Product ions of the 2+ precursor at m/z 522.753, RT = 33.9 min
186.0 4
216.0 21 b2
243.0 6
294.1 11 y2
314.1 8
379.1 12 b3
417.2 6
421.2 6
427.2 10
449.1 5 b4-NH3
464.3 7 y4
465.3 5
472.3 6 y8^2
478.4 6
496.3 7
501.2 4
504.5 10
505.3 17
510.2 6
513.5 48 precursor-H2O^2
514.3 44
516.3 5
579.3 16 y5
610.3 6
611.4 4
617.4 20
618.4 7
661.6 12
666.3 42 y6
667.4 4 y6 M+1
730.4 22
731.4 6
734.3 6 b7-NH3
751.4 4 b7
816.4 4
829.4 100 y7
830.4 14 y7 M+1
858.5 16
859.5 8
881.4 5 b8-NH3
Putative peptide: TNYSDAVFK
Confidence in the match: almost certain, 99%
Modifications: none
Backbone bonds with an ion: 6 of 8
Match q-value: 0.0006

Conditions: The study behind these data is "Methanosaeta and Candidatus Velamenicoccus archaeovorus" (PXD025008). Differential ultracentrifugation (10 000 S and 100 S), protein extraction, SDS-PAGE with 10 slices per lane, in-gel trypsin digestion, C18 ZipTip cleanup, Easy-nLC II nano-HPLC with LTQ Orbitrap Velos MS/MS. Sample conditions: run type: fraction series; organism: Methanosaeta and Candidatus Velamenicoccus archaeovorus (enrichment culture); material: cells; medium: methanogenic medium with limonene as carbon source; fraction: gel slice 02. The peptides result from digestion with trypsin. Spectra were recorded on LTQ Orbitrap Velos using CID fragmentation. Low-resolution MS/MS; allow 0.5 m/z on fragment masses.